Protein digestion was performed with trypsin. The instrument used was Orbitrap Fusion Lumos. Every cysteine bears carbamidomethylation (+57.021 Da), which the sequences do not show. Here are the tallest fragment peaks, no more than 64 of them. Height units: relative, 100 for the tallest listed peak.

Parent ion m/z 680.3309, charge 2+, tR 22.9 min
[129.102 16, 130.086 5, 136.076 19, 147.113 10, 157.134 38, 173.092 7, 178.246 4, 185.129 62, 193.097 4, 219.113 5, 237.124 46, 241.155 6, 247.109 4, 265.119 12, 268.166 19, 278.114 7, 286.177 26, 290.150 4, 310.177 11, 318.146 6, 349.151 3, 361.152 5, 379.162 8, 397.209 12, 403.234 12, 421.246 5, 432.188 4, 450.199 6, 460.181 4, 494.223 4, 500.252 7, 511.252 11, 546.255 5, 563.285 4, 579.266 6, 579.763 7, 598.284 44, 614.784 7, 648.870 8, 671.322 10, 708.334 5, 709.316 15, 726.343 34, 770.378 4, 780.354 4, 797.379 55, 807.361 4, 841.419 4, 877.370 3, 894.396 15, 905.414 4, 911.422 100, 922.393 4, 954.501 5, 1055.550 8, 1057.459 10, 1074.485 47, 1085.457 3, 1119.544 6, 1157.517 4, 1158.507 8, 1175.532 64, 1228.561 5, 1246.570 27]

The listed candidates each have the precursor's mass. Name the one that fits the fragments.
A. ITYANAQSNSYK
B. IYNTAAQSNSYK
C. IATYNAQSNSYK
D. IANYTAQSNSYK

Selected: C, IATYNAQSNSYK.

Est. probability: 0.99
What each peak is: 129.102 (y1-H2O+), 130.086 (y1-NH3+), 136.076 (Y immonium), 147.113 (y1+), 157.134 (a2+), 173.092 (int. AT), 185.129 (b2+), 237.124 (int. TY-CO), 247.109 (int. TY-H2O), 265.119 (int. TY), 268.166 (b3-H2O+), 278.114 (int. YN), 286.177 (b3+), 310.177 (y2+), 349.151 (int. YNA), 361.152 (int. TYN-H2O), 379.162 (int. TYN), 397.209 (y3+), 450.199 (int. ATYN), 494.223 (y4-NH3+), 511.252 (y4+), 546.255 (b5-NH3+), 563.285 (b5+), 579.266 (y10-H2O++), 579.763 (y10-NH3++), 598.284 (y5+), 614.784 (y11-H2O++), 671.322 (parent-H2O++), 708.334 (y6-H2O+), 709.316 (y6-NH3+), 726.343 (y6+), 780.354 (y7-NH3+), 797.379 (y7+), 894.396 (y8-NH3+), 911.422 (y8+), 1057.459 (y9-NH3+), 1074.485 (y9+), 1157.517 (y10-H2O+), 1158.507 (y10-NH3+), 1175.532 (y10+), 1228.561 (y11-H2O+), 1246.570 (y11+)